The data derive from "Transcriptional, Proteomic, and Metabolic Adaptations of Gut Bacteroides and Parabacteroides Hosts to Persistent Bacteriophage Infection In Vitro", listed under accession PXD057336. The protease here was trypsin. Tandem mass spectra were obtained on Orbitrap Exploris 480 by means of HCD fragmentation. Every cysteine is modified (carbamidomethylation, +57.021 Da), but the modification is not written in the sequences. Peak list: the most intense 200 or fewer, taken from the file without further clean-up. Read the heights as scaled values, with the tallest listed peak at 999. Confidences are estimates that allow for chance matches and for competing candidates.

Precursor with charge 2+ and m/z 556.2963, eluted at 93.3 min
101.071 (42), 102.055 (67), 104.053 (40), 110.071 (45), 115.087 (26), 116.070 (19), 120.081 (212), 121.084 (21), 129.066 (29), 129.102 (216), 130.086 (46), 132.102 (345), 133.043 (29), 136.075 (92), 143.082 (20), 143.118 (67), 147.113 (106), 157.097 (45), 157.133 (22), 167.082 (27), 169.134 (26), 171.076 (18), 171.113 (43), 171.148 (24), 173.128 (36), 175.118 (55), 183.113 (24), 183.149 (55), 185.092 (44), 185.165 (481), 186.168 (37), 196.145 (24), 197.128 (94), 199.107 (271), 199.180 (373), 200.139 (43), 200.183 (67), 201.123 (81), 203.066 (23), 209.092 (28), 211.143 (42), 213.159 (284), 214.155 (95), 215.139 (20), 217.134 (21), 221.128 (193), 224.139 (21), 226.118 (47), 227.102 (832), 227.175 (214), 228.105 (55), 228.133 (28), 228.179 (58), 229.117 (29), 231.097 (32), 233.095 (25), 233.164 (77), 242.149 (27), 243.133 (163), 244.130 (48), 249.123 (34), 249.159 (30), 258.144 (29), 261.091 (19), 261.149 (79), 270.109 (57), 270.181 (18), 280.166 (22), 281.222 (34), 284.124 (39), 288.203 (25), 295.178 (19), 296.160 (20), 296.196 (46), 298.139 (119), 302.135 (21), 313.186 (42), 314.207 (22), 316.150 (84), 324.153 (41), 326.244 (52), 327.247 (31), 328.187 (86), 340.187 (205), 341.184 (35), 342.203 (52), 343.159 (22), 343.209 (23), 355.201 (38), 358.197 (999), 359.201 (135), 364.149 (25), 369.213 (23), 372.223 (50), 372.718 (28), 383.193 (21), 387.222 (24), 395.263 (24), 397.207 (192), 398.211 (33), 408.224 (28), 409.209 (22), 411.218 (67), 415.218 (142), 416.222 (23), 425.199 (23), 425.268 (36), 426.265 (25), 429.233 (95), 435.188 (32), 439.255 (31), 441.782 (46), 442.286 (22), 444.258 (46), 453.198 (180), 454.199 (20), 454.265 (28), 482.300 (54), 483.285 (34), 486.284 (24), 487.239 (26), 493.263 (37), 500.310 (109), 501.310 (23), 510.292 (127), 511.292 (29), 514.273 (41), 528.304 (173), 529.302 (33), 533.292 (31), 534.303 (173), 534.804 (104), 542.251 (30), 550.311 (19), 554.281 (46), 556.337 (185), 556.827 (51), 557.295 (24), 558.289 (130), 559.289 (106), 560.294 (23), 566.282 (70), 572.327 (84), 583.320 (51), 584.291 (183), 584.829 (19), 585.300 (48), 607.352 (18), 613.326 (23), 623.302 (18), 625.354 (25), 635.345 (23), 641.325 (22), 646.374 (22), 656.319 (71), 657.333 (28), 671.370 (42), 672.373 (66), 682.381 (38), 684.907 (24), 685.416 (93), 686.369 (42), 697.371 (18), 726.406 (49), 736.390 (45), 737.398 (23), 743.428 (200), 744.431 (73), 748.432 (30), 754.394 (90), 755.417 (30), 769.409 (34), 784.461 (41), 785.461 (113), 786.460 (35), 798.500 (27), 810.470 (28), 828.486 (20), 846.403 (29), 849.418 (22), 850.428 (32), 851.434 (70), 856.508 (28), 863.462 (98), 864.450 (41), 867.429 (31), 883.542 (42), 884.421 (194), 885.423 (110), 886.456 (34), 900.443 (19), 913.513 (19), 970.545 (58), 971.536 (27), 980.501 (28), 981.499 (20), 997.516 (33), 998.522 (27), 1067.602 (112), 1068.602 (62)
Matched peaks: {"132.102": "y1", "358.197": "y3", "487.239": "y4", "584.291": "y5", "697.371": "y6", "213.159": "b2", "328.187": "b3", "415.218": "b4", "528.304": "b5", "625.354": "b6", "754.394": "b7", "980.501": "b9", "243.133": "y2-18", "340.187": "y3-18", "566.282": "y5-18", "397.207": "b4-18", "510.292": "b5-18", "736.390": "b7-18", "185.165": "a2", "387.222": "a4", "500.310": "a5", "726.406": "a7", "284.124": "int VDS-18", "298.139": "int DSL-18", "302.135": "int VDS", "316.150": "int DSL", "324.153": "int PEP", "453.198": "int PEPE", "102.055": "E immonium", "186.168": "a2 13C", "359.201": "y3 13C", "398.211": "b4-18 13C", "416.222": "b4 13C", "454.199": "int PEPE 13C", "501.310": "a5 13C", "511.292": "b5-18 13C", "585.300": "y5 13C", "737.398": "b7-18 13C", "981.499": "b9 13C"}
Proposed peptide: LVDSLPEPEI
Assignment confidence: confident, 99%
Mods: none
Chemical formula: C50H82N10O18
Calculated monoisotopic mass: 1110.5809 Da
Precursor mass error: -2.5 ppm
Bond coverage: 7 of 9
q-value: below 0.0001
Measured neutral mass: 1110.578 Da
Stretches of unproven order: L1-V2, P8-E9
Likely also present: QIAVSTPGDILFHIR, 3+, precursor 556.31. Ions: y1 175.118, b2 242.149, y2 288.203, b3 313.186, y4 572.327, y5 685.416, y6 798.500, y8 970.545, y9 1067.602